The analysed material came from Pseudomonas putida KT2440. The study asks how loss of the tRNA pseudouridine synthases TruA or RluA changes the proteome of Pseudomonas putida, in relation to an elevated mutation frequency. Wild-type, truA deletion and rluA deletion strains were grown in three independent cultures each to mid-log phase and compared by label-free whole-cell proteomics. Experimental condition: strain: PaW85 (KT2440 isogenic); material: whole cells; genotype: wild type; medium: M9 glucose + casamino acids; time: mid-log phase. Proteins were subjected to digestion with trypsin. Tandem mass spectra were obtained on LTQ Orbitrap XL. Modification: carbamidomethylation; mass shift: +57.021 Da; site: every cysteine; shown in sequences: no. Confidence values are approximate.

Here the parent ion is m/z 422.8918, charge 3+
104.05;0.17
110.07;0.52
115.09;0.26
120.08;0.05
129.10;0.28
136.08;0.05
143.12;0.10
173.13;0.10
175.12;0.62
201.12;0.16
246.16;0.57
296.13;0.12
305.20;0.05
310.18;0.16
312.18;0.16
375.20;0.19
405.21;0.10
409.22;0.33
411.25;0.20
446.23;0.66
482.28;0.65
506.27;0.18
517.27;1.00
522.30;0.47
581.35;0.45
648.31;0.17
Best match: ASHLLPMAAEAR
Certainty: 99%
Alternatives: none in contention
Mods: none
Chemical formula: C54H91N17O16S
Precursor error: -1.2 ppm
Explained intensity: 64%
Backbone bonds with an ion: 9 of 11
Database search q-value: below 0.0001
Protein: Nuclease SbcCD subunit C (sbcC, Q88LB1)
Location: 222-233
Protein's organism: Pseudomonas putida
Identified fragments:
175.12,y1+
246.16,y2+
375.20,y3+
446.23,y4+
517.27,y5+
648.31,y6+
296.13,b3+
409.22,b4+
522.30,b5+
310.18,b6++
104.05,M immonium
110.07,H immonium